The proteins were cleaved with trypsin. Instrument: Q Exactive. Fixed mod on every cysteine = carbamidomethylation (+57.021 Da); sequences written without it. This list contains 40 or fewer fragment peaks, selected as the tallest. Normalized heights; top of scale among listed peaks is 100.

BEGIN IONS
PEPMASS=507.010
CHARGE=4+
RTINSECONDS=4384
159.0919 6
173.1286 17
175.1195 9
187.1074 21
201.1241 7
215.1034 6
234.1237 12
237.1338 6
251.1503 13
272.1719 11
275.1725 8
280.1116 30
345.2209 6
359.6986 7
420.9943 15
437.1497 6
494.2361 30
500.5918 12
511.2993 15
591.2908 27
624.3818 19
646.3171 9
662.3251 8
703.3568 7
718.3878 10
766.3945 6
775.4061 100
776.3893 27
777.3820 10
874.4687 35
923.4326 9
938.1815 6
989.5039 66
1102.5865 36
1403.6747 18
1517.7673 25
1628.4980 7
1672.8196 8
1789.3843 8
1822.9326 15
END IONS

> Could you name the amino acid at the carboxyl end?
R, arginine.

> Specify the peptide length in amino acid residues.
Its length is 20 residues.

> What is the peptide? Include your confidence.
{"LHGGEPANFLDVGGGATKER": "99%"}

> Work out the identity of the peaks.
175.1195 is y1, 187.1074 is int. DV-CO, 215.1034 is int. DV, 251.1503 is b2, 359.6986 is y7++, 494.2361 is b5, 591.2908 is b6, 662.3251 is b7, 718.3878 is y7, 766.3945 is y15++, 775.4061 is y8, 874.4687 is y9, 923.4326 is b9, 989.5039 is y10, 1102.5865 is y11, 1403.6747 is b15-H2O

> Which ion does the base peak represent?
m/z 775.4061 is assigned as y8, that is, the last 8 residues (GGGATKER), charge 1+.

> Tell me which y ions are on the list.
y1, y7, y8, y9, y10, y11 and y15.

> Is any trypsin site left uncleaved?
Cleavage did not occur after K18; the total is 1.

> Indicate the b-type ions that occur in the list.
b2, b5, b6, b7 and b9.